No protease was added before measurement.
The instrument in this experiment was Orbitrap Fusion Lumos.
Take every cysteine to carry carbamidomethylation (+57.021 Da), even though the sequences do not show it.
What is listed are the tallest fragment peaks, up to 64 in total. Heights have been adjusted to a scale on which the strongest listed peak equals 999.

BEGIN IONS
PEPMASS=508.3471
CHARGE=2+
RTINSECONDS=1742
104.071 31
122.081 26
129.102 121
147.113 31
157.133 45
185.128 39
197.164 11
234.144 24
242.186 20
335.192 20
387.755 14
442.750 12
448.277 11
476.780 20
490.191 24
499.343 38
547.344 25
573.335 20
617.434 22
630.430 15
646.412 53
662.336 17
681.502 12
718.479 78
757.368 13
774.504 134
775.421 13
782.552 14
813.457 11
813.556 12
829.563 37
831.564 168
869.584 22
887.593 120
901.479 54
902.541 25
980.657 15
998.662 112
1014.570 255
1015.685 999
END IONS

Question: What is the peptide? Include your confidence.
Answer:
#1 KLKVVITSK	99%

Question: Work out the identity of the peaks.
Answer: 129.102 [y1-H2O]; 147.113 [y1]; 234.144 [y2]; 242.186 [b2]; 335.192 [y3]; 387.755 [y7²⁺]; 448.277 [y4]; 499.343 [precursor-H2O²⁺]; 547.344 [y5]; 646.412 [y6]; 681.502 [b6]; 774.504 [y7]; 782.552 [b7]; 869.584 [b8]; 887.593 [y8]; 1015.685 [precursor]

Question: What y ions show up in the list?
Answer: y1, y2, y3, y4, y5, y6, y7 and y8.